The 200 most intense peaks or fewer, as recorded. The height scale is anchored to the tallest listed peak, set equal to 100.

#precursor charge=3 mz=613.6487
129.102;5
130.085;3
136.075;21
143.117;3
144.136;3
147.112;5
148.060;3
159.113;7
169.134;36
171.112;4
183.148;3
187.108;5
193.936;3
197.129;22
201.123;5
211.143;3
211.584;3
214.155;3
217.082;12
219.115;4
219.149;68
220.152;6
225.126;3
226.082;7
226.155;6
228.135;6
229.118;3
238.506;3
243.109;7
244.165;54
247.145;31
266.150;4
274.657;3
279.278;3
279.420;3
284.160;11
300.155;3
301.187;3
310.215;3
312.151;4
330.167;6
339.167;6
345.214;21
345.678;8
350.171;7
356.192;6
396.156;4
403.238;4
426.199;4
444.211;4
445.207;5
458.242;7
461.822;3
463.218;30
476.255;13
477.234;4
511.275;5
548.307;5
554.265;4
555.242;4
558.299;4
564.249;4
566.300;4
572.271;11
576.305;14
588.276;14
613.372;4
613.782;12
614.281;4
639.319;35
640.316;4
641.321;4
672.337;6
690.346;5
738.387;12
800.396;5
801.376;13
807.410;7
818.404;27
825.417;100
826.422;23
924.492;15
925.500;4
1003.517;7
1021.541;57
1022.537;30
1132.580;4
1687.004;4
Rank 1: FVTDLNQPVSVYMTPK
ID confidence: 0.99
Chemical formula: C84H131N19O25S
Explained intensity: 82%
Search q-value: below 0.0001
Source protein: Inosine-5'-monophosphate dehydrogenase (guaB, P0ADG8)
Taxon: Escherichia coli
Measured neutral mass: 1837.924 Da
Order taken from the database: F1-V2, T3-D4
Peak assignments: 129.102 is y1-H2O+, 130.085 is y1-NH3+, 136.075 is imm(Y), 147.112 is y1+, 159.113 is internal-VS-CO, 169.134 is internal-PV-CO, 187.108 is internal-VS, 197.129 is internal-PV, 201.123 is internal-VT, 217.082 is internal-TD, 219.149 is a2+, 220.152 is a2+ isotope, 226.155 is y2-H2O+, 228.135 is internal-LN, 229.118 is internal-DL, 243.109 is internal-NQ, 244.165 is y2+, 247.145 is b2+, 266.150 is internal-PVS-H2O, 284.160 is internal-PVS, 330.167 is internal-TDL, 345.214 is y3+, 350.171 is internal-SVY, 356.192 is internal-LNQ, 396.156 is internal-YMT, 444.211 is internal-TDLN, 445.207 is b4-H2O+, 458.242 is y4-H2O+, 463.218 is b4+, 476.255 is y4+, 511.275 is y9++, 548.307 is a5+, 558.299 is b5-H2O+, 566.300 is y10-H2O++, 576.305 is b5+, 639.319 is y5+, 672.337 is b6-H2O+, 690.346 is b6+, 738.387 is y6+, 800.396 is b7-H2O+, 801.376 is b7-NH3+, 807.410 is y7-H2O+, 818.404 is b7+, 825.417 is y7+, 826.422 is y7+ isotope, 924.492 is y8+, 925.500 is y8+ isotope, 1021.541 is y9+, 1022.537 is y9+ isotope, 1132.580 is y10-NH3+

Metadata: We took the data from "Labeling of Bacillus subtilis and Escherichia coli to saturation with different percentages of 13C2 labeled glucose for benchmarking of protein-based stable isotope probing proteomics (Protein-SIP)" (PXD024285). The study's record names Escherichia coli and Bacillus subtilis subsp. subtilis 6051-HGW. The sample: strain: K12; material: cells; medium: M9 minimal medium with glucose; treatment: glucose-2-13C labeling; dose: 0% 13C2 glucose (natural abundance). The digest was prepared with trypsin. Mass spectrometer: Q Exactive Plus. Fragmentation method: HCD.